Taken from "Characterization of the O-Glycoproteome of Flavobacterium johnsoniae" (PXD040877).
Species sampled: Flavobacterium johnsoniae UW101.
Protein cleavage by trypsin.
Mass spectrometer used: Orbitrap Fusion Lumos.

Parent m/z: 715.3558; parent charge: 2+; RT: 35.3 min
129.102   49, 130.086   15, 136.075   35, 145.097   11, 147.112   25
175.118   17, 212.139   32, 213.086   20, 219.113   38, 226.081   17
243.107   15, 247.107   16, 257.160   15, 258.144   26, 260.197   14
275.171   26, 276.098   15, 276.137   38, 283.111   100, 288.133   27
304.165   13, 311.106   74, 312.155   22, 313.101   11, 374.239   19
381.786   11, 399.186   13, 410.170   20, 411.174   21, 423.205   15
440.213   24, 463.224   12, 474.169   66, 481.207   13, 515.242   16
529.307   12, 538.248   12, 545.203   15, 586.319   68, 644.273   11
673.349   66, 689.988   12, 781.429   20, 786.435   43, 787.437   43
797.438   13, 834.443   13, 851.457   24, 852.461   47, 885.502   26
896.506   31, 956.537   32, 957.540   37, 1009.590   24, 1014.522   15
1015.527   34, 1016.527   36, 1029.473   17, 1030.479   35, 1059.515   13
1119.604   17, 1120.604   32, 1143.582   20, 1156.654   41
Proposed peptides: {"M(ox)YYAVLSPDVQK": "firm, 99%"}
Modified residues: oxidation on M1
Molecular formula: C65H100N14O20S
Calculated mass: 1428.6959 Da
Explained intensity: 54%
Source protein: Alkyl hydroperoxide reductase/ Thiol specific antioxidant/ Mal allergen (Fjoh_2011, A5FIC8)
Location: 210-221
Measured neutral mass: 1428.697 Da
Order taken from the database: M1-Y2, P8-D9
Peaks accounted for: 283.111 -> a2, 311.106 -> b2, 586.319 -> y5, 474.169 -> b3, 673.349 -> y6, 129.102 -> y1-H2O, 787.437 -> y7 isotope, 786.435 -> y7, 957.540 -> y9 isotope, 136.075 -> imm Y, 956.537 -> y9, 885.502 -> y8, 275.171 -> y2, 258.144 -> y2-NH3, 147.112 -> y1, 440.213 -> internal-PDVQ, 312.155 -> internal-PDV, 410.170 -> b3-CH4SO, 374.239 -> y3, 1119.604 -> y10, 247.107 -> b2-CH4SO, 130.086 -> y1-NH3, 545.203 -> b4, 257.160 -> y2-H2O, 399.186 -> internal-SPDV, 481.207 -> b4-CH4SO, 644.273 -> b5